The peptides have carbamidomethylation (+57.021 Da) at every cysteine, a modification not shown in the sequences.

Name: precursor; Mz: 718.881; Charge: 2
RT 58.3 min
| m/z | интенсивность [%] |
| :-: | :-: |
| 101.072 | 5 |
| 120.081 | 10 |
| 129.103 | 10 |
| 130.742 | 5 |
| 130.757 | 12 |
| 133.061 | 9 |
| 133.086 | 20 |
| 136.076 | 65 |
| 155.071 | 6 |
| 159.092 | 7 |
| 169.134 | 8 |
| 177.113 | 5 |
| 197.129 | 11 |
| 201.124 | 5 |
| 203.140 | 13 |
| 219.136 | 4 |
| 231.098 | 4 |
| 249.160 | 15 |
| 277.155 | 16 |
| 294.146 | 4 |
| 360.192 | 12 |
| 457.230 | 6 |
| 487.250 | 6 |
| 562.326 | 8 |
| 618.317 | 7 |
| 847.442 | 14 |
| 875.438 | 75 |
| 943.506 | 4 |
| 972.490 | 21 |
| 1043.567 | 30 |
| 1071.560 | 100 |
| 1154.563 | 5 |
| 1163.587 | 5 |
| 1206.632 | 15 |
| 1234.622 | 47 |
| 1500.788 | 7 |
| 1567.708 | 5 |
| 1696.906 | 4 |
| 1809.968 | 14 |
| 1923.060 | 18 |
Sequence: YAERVGAGAPVYLA (confidence 0.90)
Mods: none | Molecular formula: C66H101N17O19 | Monoisotopic mass: 1435.7460 Da | Backbone bonds with an ion: 4 of 13 | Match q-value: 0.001 | Precursor neutral mass: 1435.747 Da | Order taken from the database: Y1-A9, L13-A14
Explained peaks: 203.140 = y2, 562.326 = y5, 875.438 = b9, 972.490 = b10, 1071.560 = b11, 1234.622 = b12, 847.442 = a9, 1043.567 = a11, 1206.632 = a12, 169.134 = internal PV-CO, 197.129 = internal PV, 249.160 = internal YL-CO, 277.155 = internal YL, 360.192 = internal PVY, 136.076 = Imm-Y

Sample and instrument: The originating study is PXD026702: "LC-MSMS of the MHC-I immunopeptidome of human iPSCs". The material is from Homo sapiens. Cell pellets lysed in detergent buffer, MHC-I complexes immunoprecipitated with W6/32 beads, acid-eluted, peptides desalted on C18 stage tips; nanoLC C18 (56 or 106 min gradient) on Q Exactive HF, positive mode, top-20 DDA. Recorded for this sample: strain: Fibro-iPSC; material: cells; treatment: untreated; extract: MHC class I immunoprecipitation (W6/32). The peptides were not produced by a protease digestion step. The measurements were made on Q Exactive HF.